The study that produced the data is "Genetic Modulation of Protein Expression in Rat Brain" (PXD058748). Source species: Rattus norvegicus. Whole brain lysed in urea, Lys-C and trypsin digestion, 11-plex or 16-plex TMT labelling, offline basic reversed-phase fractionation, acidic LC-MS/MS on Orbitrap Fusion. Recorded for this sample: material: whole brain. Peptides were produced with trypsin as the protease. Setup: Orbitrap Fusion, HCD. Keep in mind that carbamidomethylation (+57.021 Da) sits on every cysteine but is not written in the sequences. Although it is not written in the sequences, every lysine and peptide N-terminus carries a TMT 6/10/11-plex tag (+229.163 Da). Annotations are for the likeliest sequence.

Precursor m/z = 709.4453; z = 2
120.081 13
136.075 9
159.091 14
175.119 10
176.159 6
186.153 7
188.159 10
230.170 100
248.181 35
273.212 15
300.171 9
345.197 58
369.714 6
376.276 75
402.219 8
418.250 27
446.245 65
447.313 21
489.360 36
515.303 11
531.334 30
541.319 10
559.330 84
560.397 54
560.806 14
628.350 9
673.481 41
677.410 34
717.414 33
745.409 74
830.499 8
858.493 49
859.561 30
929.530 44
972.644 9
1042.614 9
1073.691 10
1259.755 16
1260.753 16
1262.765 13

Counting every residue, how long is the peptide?
8 residues long.

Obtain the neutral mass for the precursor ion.
M = (m/z − 1.00728) × 2 = 1416.876 Da.

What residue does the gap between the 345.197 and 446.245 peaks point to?
The distance between the peaks is 101.048, which fits the residue mass of threonine (T), 101.048.

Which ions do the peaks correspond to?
{"376.276": "y(1)+", "489.360": "y(2)+", "560.397": "y(3)+", "673.481": "y(4)+", "859.561": "y(5)+", "972.644": "y(6)+", "1073.691": "y(7)+", "345.197": "b(1)+", "446.245": "b(2)+", "559.330": "b(3)+", "745.409": "b(4)+", "858.493": "b(5)+", "929.530": "b(6)+", "1042.614": "b(7)+", "541.319": "b(3)-H2O+", "418.250": "a(2)+", "531.334": "a(3)+", "717.414": "a(4)+", "830.499": "a(5)+", "300.171": "int(LW)", "159.091": "W immonium", "230.170": "whole tag"}

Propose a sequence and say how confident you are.
DTLWLALK - 0.99

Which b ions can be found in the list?
b1, b2, b3, b4, b5, b6 and b7.